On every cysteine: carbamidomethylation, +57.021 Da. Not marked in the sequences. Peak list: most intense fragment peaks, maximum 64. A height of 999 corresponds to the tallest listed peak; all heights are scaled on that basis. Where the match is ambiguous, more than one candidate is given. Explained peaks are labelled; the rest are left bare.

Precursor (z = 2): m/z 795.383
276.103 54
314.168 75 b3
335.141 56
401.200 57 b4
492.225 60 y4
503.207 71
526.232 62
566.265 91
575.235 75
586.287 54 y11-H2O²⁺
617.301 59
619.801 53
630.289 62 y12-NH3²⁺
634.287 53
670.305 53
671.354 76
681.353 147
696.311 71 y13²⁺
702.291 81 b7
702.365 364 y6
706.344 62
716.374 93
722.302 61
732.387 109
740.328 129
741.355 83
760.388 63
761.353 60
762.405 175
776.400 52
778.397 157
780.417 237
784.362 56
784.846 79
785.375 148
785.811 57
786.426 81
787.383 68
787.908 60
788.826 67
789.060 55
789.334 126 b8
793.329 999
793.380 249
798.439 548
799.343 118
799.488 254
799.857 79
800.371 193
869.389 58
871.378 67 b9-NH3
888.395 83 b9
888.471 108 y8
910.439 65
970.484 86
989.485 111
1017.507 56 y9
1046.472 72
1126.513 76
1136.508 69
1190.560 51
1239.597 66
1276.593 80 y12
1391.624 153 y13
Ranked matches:
* VVDSN[Deamidated]GESVPLSEEK - 95%
PTMs: deamidation on N5; Elemental formula: C66H108N16O29; Bonds covered: 8 of 14; Neutral mass: 1588.751 Da

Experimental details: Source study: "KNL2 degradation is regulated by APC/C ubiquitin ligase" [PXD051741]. The origin of the sample is Arabidopsis thaliana. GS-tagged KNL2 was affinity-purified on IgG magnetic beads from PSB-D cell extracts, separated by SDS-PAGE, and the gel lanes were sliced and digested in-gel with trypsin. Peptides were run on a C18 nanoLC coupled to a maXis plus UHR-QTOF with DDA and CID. The sample: extract: IgG bead affinity purification, in-gel tryptic digest. The protein sample was treated with trypsin for digestion. The instrument was maXis.